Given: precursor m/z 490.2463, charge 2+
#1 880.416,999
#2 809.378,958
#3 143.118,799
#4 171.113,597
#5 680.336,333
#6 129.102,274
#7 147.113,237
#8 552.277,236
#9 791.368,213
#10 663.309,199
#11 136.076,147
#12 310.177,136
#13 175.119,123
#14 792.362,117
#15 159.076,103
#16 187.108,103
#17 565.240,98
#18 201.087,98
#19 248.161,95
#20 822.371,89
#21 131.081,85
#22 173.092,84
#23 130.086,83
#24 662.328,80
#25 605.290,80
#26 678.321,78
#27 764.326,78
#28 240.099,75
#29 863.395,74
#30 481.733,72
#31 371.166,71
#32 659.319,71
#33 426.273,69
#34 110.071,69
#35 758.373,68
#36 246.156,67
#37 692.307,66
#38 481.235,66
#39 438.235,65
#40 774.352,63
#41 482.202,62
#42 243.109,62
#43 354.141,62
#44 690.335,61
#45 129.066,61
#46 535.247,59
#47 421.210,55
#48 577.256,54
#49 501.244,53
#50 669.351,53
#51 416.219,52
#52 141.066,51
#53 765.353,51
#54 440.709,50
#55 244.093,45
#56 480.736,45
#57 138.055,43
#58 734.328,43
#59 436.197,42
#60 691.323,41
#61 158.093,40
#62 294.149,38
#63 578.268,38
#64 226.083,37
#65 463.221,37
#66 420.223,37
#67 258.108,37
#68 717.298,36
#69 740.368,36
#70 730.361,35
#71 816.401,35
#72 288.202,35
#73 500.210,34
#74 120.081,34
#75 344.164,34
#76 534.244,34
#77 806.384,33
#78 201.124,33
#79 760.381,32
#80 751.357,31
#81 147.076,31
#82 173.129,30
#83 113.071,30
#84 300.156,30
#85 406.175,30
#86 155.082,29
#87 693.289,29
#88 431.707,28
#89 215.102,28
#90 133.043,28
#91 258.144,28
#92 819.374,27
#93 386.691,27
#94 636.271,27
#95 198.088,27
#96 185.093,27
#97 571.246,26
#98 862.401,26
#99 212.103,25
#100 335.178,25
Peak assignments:
147.11	y1
310.18	y2
438.24	y3
552.28	y4
680.34	y5
809.38	y6
880.42	y7
440.71	y7++
171.11	b2
300.16	b3
129.10	y1-H2O
130.09	y1-NH3
420.22	y3-H2O
421.21	y3-NH3
535.25	y4-NH3
663.31	y5-NH3
791.37	y6-H2O
862.40	y7-H2O
863.40	y7-NH3
431.71	y7-H2O++
143.12	a2
481.73	p-NH3++
173.09	internal AE-CO
201.09	internal AE
240.10	internal EQ-H2O
243.11	internal QN
258.11	internal EQ
371.17	internal QNQ
406.18	internal NQY
500.21	internal EQNQ
136.08	imm Y
Candidate sequences:
1. VAEQNQYK: confident
Modified residues: none
Chemical formula: C42H66N12O15
Precursor mass error: +1.0 ppm
Bonds covered: 7 of 7
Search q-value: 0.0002
Measured neutral mass: 978.478 Da
Residues the ladder does not order: none

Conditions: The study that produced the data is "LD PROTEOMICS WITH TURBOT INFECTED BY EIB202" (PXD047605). The sample was obtained from Scophthalmus maximus. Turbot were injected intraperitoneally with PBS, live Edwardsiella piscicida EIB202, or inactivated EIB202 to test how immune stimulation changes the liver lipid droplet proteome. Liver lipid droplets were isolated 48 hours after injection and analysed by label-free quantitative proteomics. The sample: material: liver lipid droplets; time: 48 hours post-injection; treatment: PBS injection (control). Digest: trypsin. How were the spectra acquired? On Q Exactive HF, using HCD.